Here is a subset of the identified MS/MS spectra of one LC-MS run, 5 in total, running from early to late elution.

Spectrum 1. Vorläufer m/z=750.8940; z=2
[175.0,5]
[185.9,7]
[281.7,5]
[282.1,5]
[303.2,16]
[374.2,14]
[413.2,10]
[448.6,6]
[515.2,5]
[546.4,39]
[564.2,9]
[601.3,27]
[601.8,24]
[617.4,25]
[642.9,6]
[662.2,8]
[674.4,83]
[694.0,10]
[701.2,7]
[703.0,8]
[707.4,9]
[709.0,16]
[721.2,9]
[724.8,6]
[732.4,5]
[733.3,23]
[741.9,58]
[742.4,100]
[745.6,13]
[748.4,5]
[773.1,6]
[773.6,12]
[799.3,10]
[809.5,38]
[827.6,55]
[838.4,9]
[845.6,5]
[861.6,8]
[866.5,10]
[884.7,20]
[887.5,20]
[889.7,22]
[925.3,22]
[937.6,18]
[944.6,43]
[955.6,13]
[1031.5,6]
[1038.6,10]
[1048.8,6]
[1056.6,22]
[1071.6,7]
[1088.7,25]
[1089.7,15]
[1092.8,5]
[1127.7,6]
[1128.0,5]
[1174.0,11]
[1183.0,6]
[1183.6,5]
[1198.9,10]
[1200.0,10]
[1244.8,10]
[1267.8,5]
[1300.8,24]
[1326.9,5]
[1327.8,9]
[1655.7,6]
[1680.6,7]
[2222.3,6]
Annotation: 175.0 (y1); 282.1 (b3-H2O); 303.2 (y2); 374.2 (y3); 413.2 (b4); 546.4 (y5); 601.3 (y13++); 617.4 (y6); 674.4 (y7); 742.4 (p-H2O++); 773.6 (y8); 809.5 (b9-H2O); 827.6 (b9); 866.5 (b10-H2O); 884.7 (b10); 887.5 (y9); 937.6 (b11-H2O); 944.6 (y10); 955.6 (b11); 1031.5 (y11); 1038.6 (b12-H2O); 1056.6 (b12); 1071.6 (y12-NH3); 1088.7 (y12); 1089.7 (y12 isotope); 1127.7 (b13); 1183.6 (y13-H2O); 1198.9 (b14); 1300.8 (y14); 1326.9 (b15)
Top hit: VTVIGSGNVGATAAQR, 99%
Order not shown by the fragments: V1-T2

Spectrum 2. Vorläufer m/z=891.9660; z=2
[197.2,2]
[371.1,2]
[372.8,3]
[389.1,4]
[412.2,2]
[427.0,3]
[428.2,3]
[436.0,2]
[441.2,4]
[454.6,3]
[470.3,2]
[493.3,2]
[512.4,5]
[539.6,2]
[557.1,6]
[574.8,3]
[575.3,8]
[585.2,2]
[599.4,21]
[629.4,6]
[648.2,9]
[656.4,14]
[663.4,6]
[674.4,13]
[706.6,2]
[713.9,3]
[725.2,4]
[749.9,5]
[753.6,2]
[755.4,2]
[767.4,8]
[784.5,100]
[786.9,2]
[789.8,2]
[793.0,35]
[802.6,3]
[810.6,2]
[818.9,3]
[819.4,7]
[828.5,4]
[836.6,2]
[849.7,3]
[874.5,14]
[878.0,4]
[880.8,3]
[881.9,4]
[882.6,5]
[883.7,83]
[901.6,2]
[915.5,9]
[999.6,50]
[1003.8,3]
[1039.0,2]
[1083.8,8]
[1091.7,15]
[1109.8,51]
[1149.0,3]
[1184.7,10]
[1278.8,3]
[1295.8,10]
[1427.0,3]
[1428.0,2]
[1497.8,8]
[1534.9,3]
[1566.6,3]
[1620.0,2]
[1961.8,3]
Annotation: 428.2 (y4-NH3); 470.3 (b5-H2O); 599.4 (y6); 648.2 (y13++); 656.4 (b7-H2O); 674.4 (b7); 713.9 (y14++); 753.6 (b8-H2O); 767.4 (y8-NH3); 784.5 (y8); 793.0 (y16++); 882.6 (y9-NH3); 999.6 (b10); 1091.7 (y11-H2O); 1109.8 (y11); 1184.7 (b12); 1278.8 (y13-NH3); 1295.8 (y13); 1427.0 (y14); 1428.0 (y14 isotope); 1497.8 (y15); 1620.0 (b17-NH3)
Top hit: VVSAMGEPIDGKGPLNAK, 90%
Order not shown by the fragments: G6-E7, P8-D10, G11-K12, G13-K18

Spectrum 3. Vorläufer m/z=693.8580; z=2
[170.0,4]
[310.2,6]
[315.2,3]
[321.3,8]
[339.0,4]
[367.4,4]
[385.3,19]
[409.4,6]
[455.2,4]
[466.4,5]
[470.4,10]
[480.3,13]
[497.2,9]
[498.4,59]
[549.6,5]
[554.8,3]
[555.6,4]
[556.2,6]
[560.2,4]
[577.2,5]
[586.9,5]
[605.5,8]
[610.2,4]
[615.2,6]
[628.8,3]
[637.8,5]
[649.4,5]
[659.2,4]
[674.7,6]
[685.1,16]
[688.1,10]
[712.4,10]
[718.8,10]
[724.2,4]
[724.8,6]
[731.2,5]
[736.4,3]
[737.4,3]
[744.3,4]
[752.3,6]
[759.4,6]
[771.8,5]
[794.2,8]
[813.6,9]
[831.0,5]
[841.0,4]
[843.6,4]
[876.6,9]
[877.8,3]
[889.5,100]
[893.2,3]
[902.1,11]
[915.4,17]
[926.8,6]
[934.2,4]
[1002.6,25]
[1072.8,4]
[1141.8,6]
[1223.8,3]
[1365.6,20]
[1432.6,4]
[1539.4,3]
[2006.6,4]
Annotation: 367.4 (b4-H2O); 385.3 (b4); 409.4 (y3); 466.4 (y4); 470.4 (a5); 480.3 (b5-H2O); 498.4 (b5); 586.9 (y10++); 685.1 (p-H2O++); 889.5 (y7); 1002.6 (y8); 1141.8 (b10)
Top hit: ITAVIPYYGYAR, 85%
Order not shown by the fragments: I1-T2, A3-V4, P6-Y8, A11-R12

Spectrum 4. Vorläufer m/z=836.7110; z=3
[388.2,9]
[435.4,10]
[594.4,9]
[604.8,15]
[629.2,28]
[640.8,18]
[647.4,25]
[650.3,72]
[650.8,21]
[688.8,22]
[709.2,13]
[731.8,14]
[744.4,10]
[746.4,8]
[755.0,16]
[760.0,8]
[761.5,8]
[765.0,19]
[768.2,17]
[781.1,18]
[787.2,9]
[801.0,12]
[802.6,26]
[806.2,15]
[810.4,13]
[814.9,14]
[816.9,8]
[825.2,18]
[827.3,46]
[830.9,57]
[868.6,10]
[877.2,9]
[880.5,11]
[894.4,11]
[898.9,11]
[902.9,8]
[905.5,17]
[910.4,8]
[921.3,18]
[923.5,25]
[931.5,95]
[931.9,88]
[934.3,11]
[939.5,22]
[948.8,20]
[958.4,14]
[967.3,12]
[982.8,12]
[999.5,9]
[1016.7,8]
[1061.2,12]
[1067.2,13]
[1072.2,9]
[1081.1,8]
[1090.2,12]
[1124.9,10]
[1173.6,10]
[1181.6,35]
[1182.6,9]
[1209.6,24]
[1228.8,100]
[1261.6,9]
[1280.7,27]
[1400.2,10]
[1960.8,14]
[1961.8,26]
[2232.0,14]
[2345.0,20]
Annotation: 640.8 (b13++); 647.4 (b6); 650.3 (y12++); 746.4 (b15++); 781.1 (y15++); 830.9 (p-H2O+++); 902.9 (y17++); 931.5 (y18++); 1016.7 (y20++); 1067.2 (y21++); 1124.9 (b22++); 1181.6 (b23++); 1209.6 (b12); 1228.8 (y11); 1280.7 (b13)
Top hit: NFNTAVGDEGGFAPNLNSNEEAIK, 90%
Order not shown by the fragments: N1-N3, A5-V6, D8-E9, G10-F12, P14-N15, L16-A22

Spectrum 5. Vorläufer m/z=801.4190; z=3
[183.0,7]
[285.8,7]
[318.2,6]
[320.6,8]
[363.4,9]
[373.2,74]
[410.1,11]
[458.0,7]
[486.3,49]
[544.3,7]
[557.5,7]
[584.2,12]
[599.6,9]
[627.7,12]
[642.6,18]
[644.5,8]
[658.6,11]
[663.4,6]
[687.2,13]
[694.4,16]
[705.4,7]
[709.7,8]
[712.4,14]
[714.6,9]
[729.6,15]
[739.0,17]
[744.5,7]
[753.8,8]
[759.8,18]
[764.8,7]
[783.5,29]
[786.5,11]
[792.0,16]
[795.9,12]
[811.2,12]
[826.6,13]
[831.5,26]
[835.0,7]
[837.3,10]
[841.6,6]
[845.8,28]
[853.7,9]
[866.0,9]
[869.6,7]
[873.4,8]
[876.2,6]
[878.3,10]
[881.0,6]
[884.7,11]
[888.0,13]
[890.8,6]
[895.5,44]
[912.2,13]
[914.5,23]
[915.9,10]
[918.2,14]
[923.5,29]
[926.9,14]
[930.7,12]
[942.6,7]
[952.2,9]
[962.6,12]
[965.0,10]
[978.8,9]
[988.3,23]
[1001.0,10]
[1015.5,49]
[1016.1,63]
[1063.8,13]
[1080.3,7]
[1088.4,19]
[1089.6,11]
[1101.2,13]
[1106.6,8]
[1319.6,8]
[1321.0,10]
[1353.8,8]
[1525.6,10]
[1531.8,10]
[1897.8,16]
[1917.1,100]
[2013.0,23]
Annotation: 373.2 (y3); 486.3 (y4); 557.5 (y5); 599.6 (b12++); 694.4 (b7-H2O); 705.4 (b14-H2O++); 712.4 (b7); 714.6 (b14++); 729.6 (y7); 783.5 (b8); 845.8 (y16++); 888.0 (b17++); 895.5 (y17++); 914.5 (b18-H2O++); 923.5 (b18++); 988.3 (y19++); 1015.5 (b20++); 1088.4 (y21++); 1917.1 (b19); 2013.0 (b20-NH3)
Top hit: NITVNAVAPGFIETDMTAALPEK, 90%
Order not shown by the fragments: N1-I2, T3-V4, N5-A6, P9-I12, E13-T14, D15-M16, P21-K23

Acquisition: Organism: Desulfonema magnum str. Montpellier. Experimental condition: material: cells; medium: fumarate; extract: whole-cell lysate, in-solution tryptic digest (shotgun). Proteins were cut into peptides with trypsin. Instrument = Bruker Daltonics amaZon series. Fragment masses are of low resolution, good to about 0.5 m/z.